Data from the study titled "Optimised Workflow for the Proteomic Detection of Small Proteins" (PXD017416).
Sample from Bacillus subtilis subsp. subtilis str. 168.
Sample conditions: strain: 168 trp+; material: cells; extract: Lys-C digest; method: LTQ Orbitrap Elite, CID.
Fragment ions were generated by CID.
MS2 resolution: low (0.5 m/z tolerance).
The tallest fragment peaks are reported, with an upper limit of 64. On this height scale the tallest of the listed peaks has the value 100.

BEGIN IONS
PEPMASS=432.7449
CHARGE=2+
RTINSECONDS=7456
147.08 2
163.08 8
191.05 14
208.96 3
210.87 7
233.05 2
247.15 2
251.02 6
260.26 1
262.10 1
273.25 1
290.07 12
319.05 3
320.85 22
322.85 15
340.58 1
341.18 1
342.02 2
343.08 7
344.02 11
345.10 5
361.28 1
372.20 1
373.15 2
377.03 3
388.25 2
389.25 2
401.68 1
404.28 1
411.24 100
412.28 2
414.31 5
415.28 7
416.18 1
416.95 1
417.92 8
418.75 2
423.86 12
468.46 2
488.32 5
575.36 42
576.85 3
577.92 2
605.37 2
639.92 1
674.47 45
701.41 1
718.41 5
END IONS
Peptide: [Carbamyl]-FVSDLIK
Match probability: 80%
Next best: anything else 20%
Peak assignments: 674.47 (y(6)); 575.36 (y(5)); 191.05 (b(1)); 290.07 (b(2)); 423.86 (parent-H2O++); 163.08 (a(1)); 488.32 (y(4)); 718.41 (b(6)); 147.08 (y(1)); 373.15 (y(3))